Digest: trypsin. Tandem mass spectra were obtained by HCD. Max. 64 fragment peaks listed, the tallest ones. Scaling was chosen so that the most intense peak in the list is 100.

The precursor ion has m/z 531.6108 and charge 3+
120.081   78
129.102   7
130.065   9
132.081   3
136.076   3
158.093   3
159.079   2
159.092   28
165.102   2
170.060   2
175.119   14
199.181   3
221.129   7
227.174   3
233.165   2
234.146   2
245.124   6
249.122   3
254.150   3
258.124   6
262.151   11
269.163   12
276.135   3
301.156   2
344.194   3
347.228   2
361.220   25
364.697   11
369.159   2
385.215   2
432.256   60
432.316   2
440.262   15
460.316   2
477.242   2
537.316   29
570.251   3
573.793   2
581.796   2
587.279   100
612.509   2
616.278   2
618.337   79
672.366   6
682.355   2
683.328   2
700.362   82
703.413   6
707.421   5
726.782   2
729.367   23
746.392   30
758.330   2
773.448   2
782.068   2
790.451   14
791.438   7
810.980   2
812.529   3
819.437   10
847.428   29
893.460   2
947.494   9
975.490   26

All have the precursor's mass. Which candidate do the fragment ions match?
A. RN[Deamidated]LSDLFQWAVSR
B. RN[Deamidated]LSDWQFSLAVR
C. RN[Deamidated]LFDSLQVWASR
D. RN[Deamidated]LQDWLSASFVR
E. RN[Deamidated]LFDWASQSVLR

The answer is A.

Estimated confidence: 99%
Assigned peaks: 587.28 [b5], 700.36 [b6], 618.34 [y5], 120.08 [F immonium], 432.26 [y4], 746.39 [y6], 847.43 [b7], 159.09 [W immonium], 975.49 [b8], 361.22 [y3], 729.37 [y6-NH3], 175.12 [y1], 262.15 [y2], 364.70 [y6-H2O++], 819.44 [a7], 947.49 [a8], 672.37 [a6], 258.12 [internal WA], 245.12 [y2-NH3], 158.09 [y1-NH3], 344.19 [y3-NH3], 276.14 [internal FQ], 570.25 [b5-NH3], 385.22 [b3], 301.16 [y5-NH3++], 893.46 [y7], 682.36 [b6-H2O]